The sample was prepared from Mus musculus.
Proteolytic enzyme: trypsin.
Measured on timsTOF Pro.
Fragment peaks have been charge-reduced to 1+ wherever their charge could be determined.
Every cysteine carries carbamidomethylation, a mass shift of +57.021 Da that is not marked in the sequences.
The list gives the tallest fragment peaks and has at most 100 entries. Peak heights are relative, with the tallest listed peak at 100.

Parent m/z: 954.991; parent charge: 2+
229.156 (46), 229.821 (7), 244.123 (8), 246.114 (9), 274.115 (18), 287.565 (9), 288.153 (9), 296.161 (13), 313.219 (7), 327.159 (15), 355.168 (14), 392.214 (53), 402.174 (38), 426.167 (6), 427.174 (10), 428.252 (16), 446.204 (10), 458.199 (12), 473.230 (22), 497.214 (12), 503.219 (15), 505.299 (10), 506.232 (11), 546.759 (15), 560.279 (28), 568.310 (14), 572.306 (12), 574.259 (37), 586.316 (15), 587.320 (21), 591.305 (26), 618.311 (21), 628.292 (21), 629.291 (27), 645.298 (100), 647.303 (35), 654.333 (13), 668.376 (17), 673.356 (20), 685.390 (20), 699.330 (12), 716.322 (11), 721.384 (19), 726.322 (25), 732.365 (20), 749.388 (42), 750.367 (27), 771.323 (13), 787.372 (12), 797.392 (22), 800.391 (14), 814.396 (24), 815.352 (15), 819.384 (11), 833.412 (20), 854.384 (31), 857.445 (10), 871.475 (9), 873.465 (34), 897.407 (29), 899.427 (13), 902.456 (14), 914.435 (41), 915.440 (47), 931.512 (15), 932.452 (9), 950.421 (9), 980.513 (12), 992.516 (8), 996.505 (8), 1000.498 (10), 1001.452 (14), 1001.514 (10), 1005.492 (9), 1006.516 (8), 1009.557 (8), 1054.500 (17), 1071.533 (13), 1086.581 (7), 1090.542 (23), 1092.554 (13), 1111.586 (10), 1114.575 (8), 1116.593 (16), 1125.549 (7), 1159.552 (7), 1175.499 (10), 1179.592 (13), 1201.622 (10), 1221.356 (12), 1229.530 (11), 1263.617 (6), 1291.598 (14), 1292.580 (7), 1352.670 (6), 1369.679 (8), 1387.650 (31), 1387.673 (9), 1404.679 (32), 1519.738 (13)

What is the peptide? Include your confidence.
SWQTAASTVSASNLIYPI
Match confidence: 0.99

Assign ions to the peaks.
- b6, 645.298
- y3, 392.214
- b9-H2O 13C, 915.440
- y2, 229.156
- b9-H2O, 914.435
- b3, 402.174
- b5, 574.259
- y8-NH3, 873.465
- b14, 1404.679
- b14-NH3, 1387.650
- b2, 274.115
- int SNLI, 428.252
- b4, 503.219
- b10-H2O, 1001.452
- b13, 1291.598
- y4, 505.299
- int STV, 288.153
- b9, 932.452
- b12-H2O, 1159.552

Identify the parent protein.
Delta-aminolevulinic acid dehydratase (Alad, P10518), residues 18 to 35.

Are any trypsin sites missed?
Zero.

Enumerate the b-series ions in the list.
b2, b3, b4, b5, b6, b9, b13 and b14.